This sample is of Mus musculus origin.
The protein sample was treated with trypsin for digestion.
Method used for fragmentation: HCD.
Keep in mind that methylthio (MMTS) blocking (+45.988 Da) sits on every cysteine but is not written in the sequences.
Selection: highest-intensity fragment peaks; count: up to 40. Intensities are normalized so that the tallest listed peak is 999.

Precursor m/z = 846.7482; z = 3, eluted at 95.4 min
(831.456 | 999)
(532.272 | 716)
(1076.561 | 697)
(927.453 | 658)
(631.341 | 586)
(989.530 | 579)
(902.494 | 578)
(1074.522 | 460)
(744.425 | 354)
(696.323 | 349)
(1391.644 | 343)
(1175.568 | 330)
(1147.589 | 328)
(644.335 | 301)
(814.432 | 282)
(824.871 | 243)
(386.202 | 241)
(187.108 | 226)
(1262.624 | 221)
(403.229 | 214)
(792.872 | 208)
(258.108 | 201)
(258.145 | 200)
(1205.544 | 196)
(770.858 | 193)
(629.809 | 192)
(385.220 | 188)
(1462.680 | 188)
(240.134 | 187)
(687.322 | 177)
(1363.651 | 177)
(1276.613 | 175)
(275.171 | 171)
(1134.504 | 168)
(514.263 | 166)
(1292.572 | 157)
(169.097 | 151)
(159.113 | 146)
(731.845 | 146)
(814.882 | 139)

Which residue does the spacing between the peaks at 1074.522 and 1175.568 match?
Taking the difference yields 101.046, in agreement with threonine (T), residue mass 101.048.

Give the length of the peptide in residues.
Residue count: 24.

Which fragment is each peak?
275.171 y2, 403.229 y3, 532.272 y4, 631.341 y5, 744.425 y6, 831.456 y7, 902.494 y8, 989.530 y9, 1076.561 y10, 1147.589 y11, 1262.624 y12, 187.108 b2, 258.145 b3, 644.335 b6, 927.453 b9, 1074.522 b10, 1175.568 b11, 1276.613 b12, 1391.644 b13, 696.323 b13^2+, 1462.680 b14, 731.845 b14^2+, 385.220 y3-H2O, 386.202 y3-NH3, 514.263 y4-H2O, 814.432 y7-NH3, 169.097 b2-H2O, 240.134 b3-H2O, 629.809 b12-H2O^2+, 687.322 b13-H2O^2+, 159.113 a2, 1363.651 a13, 258.108 EQ internal

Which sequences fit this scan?
VSATERPADFTTDASSASLVEQQK, 99%

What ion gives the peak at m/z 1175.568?
The peak at m/z 1175.568 belongs to b11, i.e. the first 11 residues (VSATERPADFT), charge 1+.

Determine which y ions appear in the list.
y2, y3, y4, y5, y6, y7, y8, y9, y10, y11 and y12.

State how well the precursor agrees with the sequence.
The error is -0.7 ppm, given a calculated m/z of 846.7488.